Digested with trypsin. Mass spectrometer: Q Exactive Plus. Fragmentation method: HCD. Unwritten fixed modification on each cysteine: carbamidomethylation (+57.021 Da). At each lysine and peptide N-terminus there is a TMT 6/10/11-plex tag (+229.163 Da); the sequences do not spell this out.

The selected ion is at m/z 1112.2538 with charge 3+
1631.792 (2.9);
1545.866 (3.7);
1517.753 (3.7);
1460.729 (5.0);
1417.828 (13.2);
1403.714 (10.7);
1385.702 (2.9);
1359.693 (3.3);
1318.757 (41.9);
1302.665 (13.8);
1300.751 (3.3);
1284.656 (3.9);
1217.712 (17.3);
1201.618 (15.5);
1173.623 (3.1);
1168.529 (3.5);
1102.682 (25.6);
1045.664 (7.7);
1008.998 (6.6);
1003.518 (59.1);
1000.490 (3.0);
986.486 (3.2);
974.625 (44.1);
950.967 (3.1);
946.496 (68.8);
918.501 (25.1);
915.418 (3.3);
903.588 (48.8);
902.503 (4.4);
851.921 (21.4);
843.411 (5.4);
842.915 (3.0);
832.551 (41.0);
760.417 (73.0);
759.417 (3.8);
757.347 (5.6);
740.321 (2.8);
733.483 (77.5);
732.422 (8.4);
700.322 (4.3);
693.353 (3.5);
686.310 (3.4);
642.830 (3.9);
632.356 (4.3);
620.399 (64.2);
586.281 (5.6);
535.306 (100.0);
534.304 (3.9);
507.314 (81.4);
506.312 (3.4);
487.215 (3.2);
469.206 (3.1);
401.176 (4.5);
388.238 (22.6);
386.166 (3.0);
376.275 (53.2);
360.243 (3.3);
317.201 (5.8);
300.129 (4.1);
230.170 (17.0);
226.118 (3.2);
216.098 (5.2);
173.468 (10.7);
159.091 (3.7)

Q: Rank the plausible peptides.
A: SAFPQWGPTTTGGNASQVTDGAAAVLLMK
Estimated probability: 99%
Other candidates: none

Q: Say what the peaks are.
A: b(3) (535.306) | y(2) (507.314) | y(4) (733.483) | b(5) (760.417) | b(6) (946.496) | y(3) (620.399) | b(7) (1003.518) | y(1) (376.275) | y(6) (903.588) | y(7) (974.625) | y(11) (1318.757) | y(5) (832.551) | y(9) (1102.682) | a(6) (918.501) | b(2) (388.238) | y(10) (1217.712) | tag ion (230.170) | b(9) (1201.618) | b(10) (1302.665) | y(12) (1417.828) | b(11) (1403.714) | a(5) (732.422) | y(8) (1045.664) | b(1) (317.201) | internal-SQ (216.098) | b(12) (1460.729) | internal-NASQ (401.176) | b(4) (632.356) | internal-GGNA (300.129) | b(10)-H2O (1284.656) | b(13) (1517.753) | Imm-W (159.091) | a(2) (360.243) | y(11)-H2O (1300.751) | internal-PQ (226.118) | b(7)-NH3 (986.486) | a(9) (1173.623) | b(14) (1631.792) | b(11)-H2O (1385.702)

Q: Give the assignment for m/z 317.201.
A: Assignment for m/z 317.201: b(1), i.e. the first residue (S), charge 1+.

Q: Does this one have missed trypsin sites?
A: Missed sites: 0.